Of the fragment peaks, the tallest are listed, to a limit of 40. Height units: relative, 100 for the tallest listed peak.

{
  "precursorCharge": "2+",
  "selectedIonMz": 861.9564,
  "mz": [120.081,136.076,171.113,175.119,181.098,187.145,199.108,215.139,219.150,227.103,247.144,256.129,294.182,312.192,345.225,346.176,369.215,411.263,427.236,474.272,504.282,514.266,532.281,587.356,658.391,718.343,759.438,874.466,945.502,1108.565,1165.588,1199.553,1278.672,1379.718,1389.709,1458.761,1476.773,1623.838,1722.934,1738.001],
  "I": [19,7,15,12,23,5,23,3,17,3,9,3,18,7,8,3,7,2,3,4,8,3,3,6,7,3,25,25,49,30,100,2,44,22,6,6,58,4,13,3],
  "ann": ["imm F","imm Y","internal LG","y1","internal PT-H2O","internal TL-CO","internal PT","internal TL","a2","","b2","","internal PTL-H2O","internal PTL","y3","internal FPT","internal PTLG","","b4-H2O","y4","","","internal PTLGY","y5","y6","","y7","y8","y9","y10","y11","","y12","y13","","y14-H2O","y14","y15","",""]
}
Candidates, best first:
#1 VFPTLGYADTALEAVR: 0.99
PTMs: none; Formula: C79H123N19O24; Theoretical neutral mass: 1721.8988 Da; Mass error: -0.3 ppm; Protein match: UDP-glucose 6-dehydrogenase (ywqF2, A0ABY3Z6M9); Position in protein: 373-388; Neutral mass: 1721.898 Da; Residues whose order the peaks leave open: A14-V15

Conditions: The sample originates from Streptomyces rimosus subsp. rimosus. Recorded for this sample: material: cells. Protein cleavage by trypsin. Which instrument? Q Exactive HF. These are deconvoluted peaks, so an ion of higher charge, the precursor included, can appear at its 1+ m/z.